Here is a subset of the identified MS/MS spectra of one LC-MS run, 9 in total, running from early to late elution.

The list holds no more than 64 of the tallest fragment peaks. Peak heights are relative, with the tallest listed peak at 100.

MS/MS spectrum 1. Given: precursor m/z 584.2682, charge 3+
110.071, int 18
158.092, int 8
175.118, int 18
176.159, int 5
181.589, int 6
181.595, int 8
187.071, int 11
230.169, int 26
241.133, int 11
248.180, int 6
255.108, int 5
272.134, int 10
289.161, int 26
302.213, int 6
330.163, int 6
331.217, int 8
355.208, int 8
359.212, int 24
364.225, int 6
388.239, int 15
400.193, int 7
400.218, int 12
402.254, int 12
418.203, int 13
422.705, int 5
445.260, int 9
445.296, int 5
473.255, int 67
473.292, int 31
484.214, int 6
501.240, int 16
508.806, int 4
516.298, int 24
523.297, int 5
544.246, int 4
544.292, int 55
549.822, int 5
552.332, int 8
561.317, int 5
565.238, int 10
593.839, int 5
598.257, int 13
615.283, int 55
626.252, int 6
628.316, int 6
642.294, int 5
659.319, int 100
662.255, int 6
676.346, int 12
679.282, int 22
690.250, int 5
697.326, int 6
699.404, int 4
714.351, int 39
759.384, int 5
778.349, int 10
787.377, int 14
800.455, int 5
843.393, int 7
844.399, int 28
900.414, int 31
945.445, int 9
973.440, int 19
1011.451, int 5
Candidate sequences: {"(tmt)-ENADQGEVNM(ox)ENR": "99%"}
Ions assigned:
175.118	y1
289.161	y2
418.203	y3
565.238	y4
679.282	y5
778.349	y6
359.212	b1
473.255	b2
544.292	b3
659.319	b4
787.377	b5
844.399	b6
973.440	b7
158.092	y1-NH3
272.134	y2-NH3
400.193	y3-H2O
501.240	y4-CH4SO
615.283	y5-CH4SO
662.255	y5-NH3
714.351	y6-CH4SO
843.393	y7-CH4SO
900.414	y8-CH4SO
642.294	b4-NH3
331.217	a1
445.260	a2
516.298	a3
759.384	a5
945.445	a7
187.071	AD internal
230.169	tag ion

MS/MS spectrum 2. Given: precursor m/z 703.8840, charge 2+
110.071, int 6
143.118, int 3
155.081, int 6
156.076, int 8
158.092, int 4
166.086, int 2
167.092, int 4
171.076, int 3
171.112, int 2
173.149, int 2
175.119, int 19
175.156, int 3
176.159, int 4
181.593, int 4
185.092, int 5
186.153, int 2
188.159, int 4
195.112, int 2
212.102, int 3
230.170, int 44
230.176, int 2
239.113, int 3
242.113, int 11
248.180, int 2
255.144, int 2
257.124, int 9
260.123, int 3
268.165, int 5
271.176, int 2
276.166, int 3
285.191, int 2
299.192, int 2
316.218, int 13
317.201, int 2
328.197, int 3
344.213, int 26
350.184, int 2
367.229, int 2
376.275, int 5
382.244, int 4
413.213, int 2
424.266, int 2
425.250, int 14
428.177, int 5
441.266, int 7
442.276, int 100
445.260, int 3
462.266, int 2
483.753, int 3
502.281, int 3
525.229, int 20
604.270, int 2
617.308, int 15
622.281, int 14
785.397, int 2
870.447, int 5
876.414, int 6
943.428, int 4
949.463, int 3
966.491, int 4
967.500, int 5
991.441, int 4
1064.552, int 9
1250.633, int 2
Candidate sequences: {"(tmt)-NPPPNTDPGLR": "90%"}
Ions assigned:
175.119	y1
442.276	y4
966.491	y9
483.753	y9++
344.213	b1
441.266	b2
158.092	y1-NH3
271.176	y2-NH3
328.197	y3-NH3
424.266	y4-H2O
425.250	y4-NH3
949.463	y9-NH3
316.218	a1
143.118	GL-CO internal
155.081	PG internal
171.112	GL internal
195.112	PP internal
212.102	PN internal
268.165	PGL internal
428.177	PNTD internal
525.229	PPNTD internal
622.281	PPPNTD internal
230.170	tag ion
967.500	y9 iso1

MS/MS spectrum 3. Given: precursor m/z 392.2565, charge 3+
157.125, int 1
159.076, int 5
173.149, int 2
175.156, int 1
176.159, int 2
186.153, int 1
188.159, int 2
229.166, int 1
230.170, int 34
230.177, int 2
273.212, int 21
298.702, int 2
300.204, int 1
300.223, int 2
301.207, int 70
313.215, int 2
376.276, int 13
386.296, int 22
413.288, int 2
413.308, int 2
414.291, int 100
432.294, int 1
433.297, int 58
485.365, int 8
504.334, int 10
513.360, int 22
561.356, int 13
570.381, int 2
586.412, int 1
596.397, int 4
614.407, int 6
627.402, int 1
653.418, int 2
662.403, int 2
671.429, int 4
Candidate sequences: {"(tmt)-ALVTGAGK(tmt)": "99%"}
Ions assigned:
376.276	y1
433.297	y2
504.334	y3
561.356	y4
662.403	y5
301.207	b1
414.291	b2
513.360	b3
614.407	b4
671.429	b5
596.397	b4-H2O
653.418	b5-H2O
273.212	a1
386.296	a2
485.365	a3
586.412	a4
159.076	TG internal
230.170	tag ion

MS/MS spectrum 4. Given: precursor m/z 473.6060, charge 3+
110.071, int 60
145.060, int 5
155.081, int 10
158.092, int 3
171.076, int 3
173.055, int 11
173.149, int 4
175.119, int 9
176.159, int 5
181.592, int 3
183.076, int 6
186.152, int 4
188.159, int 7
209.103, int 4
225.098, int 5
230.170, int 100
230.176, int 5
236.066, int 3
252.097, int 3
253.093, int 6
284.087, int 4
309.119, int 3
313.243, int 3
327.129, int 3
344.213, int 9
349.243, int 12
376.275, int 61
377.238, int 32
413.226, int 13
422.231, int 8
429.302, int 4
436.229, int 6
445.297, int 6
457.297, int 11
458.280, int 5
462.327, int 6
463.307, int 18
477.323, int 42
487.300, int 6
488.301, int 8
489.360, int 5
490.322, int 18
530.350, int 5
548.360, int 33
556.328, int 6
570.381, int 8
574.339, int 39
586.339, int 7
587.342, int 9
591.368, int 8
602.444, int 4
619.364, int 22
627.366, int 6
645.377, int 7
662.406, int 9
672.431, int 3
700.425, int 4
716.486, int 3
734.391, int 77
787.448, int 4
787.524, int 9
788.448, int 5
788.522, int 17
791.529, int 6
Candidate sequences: {"(tmt)-FIEDHATK(tmt)": "99%"}
Ions assigned:
376.275	y1
477.323	y2
548.360	y3
377.238	b1
490.322	b2
619.364	b3
734.391	b4
436.229	b5++
530.350	y3-H2O
349.243	a1
462.327	a2
591.368	a3
209.103	HA internal
225.098	DH-CO internal
253.093	DH internal
110.071	Imm-H
230.170	tag ion

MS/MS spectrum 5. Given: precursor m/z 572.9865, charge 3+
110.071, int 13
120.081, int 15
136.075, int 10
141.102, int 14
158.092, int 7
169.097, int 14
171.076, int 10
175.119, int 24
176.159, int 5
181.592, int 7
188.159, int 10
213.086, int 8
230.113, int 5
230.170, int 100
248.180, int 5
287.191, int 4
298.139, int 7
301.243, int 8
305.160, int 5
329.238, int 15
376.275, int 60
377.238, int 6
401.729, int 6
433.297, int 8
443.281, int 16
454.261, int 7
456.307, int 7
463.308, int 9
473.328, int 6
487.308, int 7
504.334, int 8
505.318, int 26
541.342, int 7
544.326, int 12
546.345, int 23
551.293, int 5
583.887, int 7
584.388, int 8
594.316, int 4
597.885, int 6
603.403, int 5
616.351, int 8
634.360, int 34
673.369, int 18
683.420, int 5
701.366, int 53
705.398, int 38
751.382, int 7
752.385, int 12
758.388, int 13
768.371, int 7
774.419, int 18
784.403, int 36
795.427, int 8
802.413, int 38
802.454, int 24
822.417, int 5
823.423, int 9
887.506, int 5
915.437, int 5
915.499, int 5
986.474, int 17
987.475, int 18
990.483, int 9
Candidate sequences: {"(tmt)-VNEETLPAEEK(tmt)": "99%"}
Ions assigned:
376.275	y1
505.318	y2
634.360	y3
705.398	y4
802.454	y5
401.729	y5++
329.238	b1
443.281	b2
701.366	b4
802.413	b5
915.499	b6
487.308	y2-H2O
616.351	y3-H2O
784.403	b5-H2O
301.243	a1
544.326	a3
673.369	a4
774.419	a5
887.506	a6
141.102	PA-CO internal
169.097	PA internal
298.139	PAE internal
230.170	tag ion

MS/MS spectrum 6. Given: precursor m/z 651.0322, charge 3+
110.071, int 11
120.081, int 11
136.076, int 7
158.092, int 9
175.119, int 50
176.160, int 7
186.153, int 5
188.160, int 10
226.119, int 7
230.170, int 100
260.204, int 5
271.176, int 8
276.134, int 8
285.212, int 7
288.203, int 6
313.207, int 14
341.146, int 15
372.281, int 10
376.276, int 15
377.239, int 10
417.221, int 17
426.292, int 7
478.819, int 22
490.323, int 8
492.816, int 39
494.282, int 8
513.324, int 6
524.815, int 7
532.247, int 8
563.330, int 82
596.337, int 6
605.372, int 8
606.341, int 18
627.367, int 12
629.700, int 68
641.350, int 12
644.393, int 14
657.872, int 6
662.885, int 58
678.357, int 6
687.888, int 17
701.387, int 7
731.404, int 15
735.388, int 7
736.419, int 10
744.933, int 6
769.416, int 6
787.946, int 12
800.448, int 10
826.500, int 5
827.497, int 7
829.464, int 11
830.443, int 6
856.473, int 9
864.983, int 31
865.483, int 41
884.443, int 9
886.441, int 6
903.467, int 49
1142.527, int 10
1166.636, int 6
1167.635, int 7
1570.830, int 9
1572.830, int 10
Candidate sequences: {"(tmt)-M(ox)LSNK(tmt)PQDFQIR": "99%"}
Ions assigned:
175.119	y1
288.203	y2
563.330	y4
678.357	y5
903.467	y7
687.888	y9++
731.404	y10++
787.946	y11++
524.815	b5++
158.092	y1-NH3
271.176	y2-NH3
886.441	y7-NH3
426.292	b2-CH4SO
513.324	b3-CH4SO
627.367	b4-CH4SO
629.700	precursor-CH4SO+++
341.146	PQD internal
120.081	Imm-F
230.170	tag ion

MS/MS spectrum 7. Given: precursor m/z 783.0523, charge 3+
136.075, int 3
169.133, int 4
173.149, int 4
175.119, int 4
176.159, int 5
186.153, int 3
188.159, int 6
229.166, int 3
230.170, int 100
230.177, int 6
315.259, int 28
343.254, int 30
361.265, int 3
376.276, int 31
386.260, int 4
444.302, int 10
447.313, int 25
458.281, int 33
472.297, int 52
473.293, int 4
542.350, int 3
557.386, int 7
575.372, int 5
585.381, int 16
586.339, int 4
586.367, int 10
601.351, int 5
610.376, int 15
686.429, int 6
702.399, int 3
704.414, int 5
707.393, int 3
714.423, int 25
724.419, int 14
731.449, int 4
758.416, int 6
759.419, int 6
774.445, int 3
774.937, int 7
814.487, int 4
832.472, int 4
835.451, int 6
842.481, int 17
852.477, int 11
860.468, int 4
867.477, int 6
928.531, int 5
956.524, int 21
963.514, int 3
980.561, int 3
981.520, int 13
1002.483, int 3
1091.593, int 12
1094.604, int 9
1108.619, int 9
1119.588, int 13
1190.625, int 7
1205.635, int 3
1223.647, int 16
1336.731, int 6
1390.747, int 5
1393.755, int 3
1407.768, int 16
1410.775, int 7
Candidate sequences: {"(tmt)-GVSQTGTPVC(cam)EEDGDAGLGIR": "90%"}
Ions assigned:
175.119	y1
586.367	y6
758.416	y8
1002.483	y10
386.260	b2
473.293	b3
601.351	b4
702.399	b5
759.419	b6
860.468	b7
832.472	a7
230.170	tag ion
Likely co-fragmented peptide: (tmt)-IEIEQNYAK(tmt), charge 2, m/z 783.45; its peaks: y1 376.276, y2 447.313, b2 472.297, b3 585.381, y3 610.376, b4 714.423, y4 724.419, b5 842.481, y5 852.477, b6 956.524, y6 981.520, y7 1094.604, b7 1119.588, b8 1190.625, y8 1223.647

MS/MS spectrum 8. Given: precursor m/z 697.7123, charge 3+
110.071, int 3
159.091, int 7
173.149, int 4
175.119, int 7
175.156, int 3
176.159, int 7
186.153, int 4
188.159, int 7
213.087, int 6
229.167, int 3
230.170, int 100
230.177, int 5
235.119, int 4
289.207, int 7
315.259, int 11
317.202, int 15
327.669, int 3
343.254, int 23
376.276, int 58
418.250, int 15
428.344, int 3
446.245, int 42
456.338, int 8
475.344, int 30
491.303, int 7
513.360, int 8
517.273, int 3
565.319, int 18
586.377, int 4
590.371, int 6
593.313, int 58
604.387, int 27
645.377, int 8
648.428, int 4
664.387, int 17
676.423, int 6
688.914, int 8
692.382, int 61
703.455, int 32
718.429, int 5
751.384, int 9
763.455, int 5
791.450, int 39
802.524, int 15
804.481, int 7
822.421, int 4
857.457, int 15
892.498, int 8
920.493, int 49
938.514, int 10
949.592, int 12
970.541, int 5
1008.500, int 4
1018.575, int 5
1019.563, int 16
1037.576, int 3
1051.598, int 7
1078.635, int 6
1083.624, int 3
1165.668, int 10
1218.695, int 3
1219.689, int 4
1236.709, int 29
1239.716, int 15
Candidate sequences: {"(ac)-SGTK(tmt)PDILWAPHQVDR": "90%"}
Ions assigned:
175.119	y1
517.273	y4
327.669	y5++
751.384	y6
822.421	y7
1008.500	y8
645.377	b4
857.457	b6
970.541	b7
1083.624	b8
110.071	Imm-H
159.091	Imm-W
230.170	tag ion
Likely co-fragmented peptide: (tmt)-SEFVVEVK(tmt), charge 2, m/z 697.92; its peaks: y1 376.276, b2 446.245, y2 475.344, b3 593.313, y3 604.387, b4 692.382, y4 703.455, b5 791.450, y5 802.524, b6 920.493, y6 949.592, b7 1019.563, y7 1078.635

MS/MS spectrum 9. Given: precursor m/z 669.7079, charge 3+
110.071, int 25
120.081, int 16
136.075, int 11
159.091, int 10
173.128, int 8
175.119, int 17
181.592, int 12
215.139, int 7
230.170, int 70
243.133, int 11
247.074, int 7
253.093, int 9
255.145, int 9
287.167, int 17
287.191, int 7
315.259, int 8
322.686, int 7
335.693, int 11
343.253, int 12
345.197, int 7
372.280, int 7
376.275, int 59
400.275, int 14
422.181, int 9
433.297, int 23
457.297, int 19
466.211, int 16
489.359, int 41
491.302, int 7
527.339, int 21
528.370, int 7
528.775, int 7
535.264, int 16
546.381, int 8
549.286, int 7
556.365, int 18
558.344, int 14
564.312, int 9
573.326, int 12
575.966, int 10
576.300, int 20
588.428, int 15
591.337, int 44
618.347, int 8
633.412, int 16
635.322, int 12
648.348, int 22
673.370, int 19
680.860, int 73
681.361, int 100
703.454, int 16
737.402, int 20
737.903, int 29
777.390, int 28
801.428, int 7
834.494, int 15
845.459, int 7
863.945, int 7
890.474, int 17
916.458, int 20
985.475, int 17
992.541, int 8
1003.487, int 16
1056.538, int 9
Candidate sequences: {"(tmt)-M(ox)LTPPMGTVMDVLK(tmt)": "90%"}
Ions assigned:
376.275	y1
489.359	y2
588.428	y3
703.454	y4
834.494	y5
591.337	b3
527.339	b3-CH4SO
573.326	b3-H2O
1056.538	b8-H2O
230.170	tag ion

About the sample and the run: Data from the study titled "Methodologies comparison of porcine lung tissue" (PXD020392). The origin of the sample is Sus scrofa domesticus. The study compares lung proteomes of control pigs and pigs that breathed hydrogen sulfide, using this as a test case for MS2, SPS-MS3 and real-time-search MS3 acquisition of TMT-labelled peptides. All conditions are pooled in one TMT 11-plex, so each run holds a mix of control and H2S samples and differs only in acquisition method. The protease here was trypsin. Instrument: Orbitrap Fusion Lumos, HCD.